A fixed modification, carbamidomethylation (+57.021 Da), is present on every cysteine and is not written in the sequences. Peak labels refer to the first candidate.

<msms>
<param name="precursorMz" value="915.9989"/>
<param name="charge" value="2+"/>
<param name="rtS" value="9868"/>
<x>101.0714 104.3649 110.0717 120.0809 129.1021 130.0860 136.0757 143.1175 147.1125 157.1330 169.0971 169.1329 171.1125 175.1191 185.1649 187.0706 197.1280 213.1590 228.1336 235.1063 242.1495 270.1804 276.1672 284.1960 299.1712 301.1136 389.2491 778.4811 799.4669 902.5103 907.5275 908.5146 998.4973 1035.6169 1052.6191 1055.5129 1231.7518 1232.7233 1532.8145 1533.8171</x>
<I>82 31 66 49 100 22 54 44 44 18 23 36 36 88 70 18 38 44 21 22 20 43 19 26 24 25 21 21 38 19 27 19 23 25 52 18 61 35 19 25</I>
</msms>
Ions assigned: {"immonium Q": 101.0714, "immonium Y": 136.0757, "a2": 143.1175, "b2": 171.1125, "y1": 175.1191, "y2": 276.1672, "b3": 299.1712, "int QGD": 301.1136, "y3": 389.2491, "y6": 778.4811, "y7": 907.5275, "y8": 1035.6169, "y10": 1231.7518, "y13": 1532.8145, "y13 13C": 1533.8171}
Interpretation: AVQGDEPVKEYLLLTR (confidence 99%)
Modifications: none
Molecular formula: C82H135N21O26
Calculated monoisotopic mass: 1829.9887 Da
Bond coverage: 9 of 15
Protein match: Septum site-determining protein MinD (minD, A0ABR4RAY7)
Residues: 184-199
Taxon: Bordetella bronchiseptica
Precursor neutral mass: 1829.983 Da
Order not shown by the fragments: A1-V2, G4-E6, P7-V8, Y11-L13

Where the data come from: The sample was sourced from Bordetella bronchiseptica. Sample conditions: material: cells; medium: Stainer-Scholte medium. The proteins underwent trypsin digestion. Acquisition instrument: Q Exactive.